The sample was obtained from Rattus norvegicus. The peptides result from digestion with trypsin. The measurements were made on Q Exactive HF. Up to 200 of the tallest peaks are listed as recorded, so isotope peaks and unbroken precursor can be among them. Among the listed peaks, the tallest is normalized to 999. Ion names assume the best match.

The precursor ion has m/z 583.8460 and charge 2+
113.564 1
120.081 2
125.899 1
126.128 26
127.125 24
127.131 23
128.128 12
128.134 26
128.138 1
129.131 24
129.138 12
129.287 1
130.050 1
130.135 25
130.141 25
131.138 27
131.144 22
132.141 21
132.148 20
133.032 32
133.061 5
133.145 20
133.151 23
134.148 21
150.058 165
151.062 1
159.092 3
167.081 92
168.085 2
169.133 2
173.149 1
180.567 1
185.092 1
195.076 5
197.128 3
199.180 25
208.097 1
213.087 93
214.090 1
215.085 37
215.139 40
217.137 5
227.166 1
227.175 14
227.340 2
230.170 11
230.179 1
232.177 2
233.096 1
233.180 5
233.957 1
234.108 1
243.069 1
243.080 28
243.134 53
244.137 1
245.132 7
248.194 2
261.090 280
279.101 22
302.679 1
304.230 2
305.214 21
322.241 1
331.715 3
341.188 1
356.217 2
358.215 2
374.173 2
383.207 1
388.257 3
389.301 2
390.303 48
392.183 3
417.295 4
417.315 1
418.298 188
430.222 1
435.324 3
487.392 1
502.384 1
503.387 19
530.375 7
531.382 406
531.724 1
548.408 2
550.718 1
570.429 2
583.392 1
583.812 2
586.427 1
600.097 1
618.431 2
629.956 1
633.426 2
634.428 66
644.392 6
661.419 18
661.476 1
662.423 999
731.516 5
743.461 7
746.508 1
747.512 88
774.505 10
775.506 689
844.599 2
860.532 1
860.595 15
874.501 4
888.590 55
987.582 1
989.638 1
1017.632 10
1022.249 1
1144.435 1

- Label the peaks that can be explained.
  [(150.06, "y1 +M"), (279.10, "y2 +E"), (392.18, "y3 +I"), (418.30, "b1 +(tmtpro)-L"), (531.38, "b2 +L"), (662.42, "b3 +M"), (775.51, "b4 +L"), (888.59, "b5 +I"), (1017.63, "b6 +E"), (261.09, "y2-H2O"), (374.17, "y3-H2O"), (390.30, "a1"), (503.39, "a2"), (634.43, "a3"), (747.51, "a4"), (860.60, "a5"), (989.64, "a6"), (199.18, "internal LI-CO"), (215.14, "internal IE-CO"), (217.14, "internal LM-CO"), (227.18, "internal LI"), (243.13, "internal IE"), (245.13, "internal LM"), (356.22, "internal LIE"), (358.22, "internal LML"), (305.21, "intact tag"), (126.13, "reporter ion"), (127.13, "reporter ion"), (127.13, "reporter ion"), (128.13, "reporter ion"), (128.13, "reporter ion"), (128.14, "reporter ion"), (129.13, "reporter ion"), (129.14, "reporter ion"), (130.14, "reporter ion"), (130.14, "reporter ion"), (131.14, "reporter ion"), (131.14, "reporter ion"), (132.14, "reporter ion"), (132.15, "reporter ion"), (133.15, "reporter ion"), (133.15, "reporter ion"), (134.15, "reporter ion"), (151.06, "y1 M+1"), (244.14, "internal IE M+1")]

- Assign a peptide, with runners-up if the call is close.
  (tmtpro)-LLMLIEM, 0.99

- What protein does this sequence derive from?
  Vesicle-fusing ATPase (Nsf, Q9QUL6), residues 710 to 716.

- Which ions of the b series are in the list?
  b1, b2, b3, b4, b5 and b6.

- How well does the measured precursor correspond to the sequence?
  theoretical_mz=583.8460; error=-0.1 ppm.